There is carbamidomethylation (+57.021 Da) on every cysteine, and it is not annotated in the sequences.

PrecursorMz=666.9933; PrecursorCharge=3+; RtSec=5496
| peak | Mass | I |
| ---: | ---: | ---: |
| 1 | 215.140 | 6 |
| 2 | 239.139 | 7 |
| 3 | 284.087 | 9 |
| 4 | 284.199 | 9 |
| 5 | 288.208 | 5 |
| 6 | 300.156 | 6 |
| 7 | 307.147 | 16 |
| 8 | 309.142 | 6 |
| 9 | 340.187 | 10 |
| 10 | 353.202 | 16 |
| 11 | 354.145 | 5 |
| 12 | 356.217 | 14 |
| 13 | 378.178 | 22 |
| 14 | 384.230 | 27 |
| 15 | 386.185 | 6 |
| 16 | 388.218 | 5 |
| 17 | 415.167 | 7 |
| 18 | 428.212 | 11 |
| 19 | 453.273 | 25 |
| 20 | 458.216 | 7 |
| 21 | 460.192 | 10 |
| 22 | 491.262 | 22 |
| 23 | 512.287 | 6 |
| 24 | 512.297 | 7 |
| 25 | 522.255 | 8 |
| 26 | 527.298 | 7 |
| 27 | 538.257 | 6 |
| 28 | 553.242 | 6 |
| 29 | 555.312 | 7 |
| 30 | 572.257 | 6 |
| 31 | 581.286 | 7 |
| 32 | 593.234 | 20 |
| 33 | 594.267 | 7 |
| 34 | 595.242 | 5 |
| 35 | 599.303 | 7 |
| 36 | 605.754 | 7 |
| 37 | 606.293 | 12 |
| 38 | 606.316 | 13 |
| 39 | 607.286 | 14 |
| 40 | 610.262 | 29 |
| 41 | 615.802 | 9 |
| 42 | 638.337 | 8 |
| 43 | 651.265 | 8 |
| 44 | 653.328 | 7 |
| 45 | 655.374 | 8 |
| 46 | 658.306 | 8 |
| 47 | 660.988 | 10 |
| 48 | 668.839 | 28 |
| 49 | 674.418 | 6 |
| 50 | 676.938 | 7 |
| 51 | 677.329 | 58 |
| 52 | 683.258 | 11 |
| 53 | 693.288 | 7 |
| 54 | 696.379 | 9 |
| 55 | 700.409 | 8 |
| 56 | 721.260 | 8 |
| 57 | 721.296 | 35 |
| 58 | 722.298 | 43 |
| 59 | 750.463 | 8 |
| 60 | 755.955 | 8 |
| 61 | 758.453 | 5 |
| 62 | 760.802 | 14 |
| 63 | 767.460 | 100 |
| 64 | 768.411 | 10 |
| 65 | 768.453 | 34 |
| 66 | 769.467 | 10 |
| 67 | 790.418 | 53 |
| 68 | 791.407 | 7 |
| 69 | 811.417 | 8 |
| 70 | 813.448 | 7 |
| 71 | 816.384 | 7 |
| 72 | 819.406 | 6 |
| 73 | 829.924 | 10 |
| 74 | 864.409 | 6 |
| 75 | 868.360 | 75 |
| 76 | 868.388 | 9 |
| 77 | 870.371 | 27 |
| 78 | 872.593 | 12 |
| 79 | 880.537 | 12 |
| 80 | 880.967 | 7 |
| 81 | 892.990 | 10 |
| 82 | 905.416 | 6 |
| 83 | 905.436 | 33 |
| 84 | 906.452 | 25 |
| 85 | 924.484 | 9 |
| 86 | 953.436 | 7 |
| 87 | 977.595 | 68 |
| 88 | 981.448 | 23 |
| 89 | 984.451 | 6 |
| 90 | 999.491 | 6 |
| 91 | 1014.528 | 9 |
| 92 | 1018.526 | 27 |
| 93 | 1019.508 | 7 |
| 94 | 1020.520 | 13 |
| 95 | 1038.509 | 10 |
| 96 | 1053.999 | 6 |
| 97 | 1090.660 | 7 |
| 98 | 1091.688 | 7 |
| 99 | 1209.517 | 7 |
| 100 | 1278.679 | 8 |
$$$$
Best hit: HEYYQFLIDIADLACK 99%
Molecular formula: C92H135N21O27S
Calculated mass: 1997.9557 Da
Mass error: +1.2 ppm
Explained intensity: 29%
Bond coverage: 11 of 15
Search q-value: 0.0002
Measured neutral mass: 1997.958 Da
Ions assigned: b6 = 868.360 | y6 = 677.329 | y7 = 790.418 | b5 = 721.296 | y8 = 905.436 | y9 = 1018.526 | b7 = 981.448 | y4 = 491.262 | y3 = 378.178 | b4 = 593.234 | y2 = 307.147 | y5 = 606.293 | p-H2O^3 = 660.988 | y11 = 1278.679 | internal-DIA = 300.156

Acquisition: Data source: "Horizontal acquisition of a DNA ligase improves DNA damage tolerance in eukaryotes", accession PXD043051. Sample origin: Adineta vaga. Sample details: material: whole animal soluble protein extract. The digesting enzyme was trypsin. The spectra were recorded on timsTOF Pro.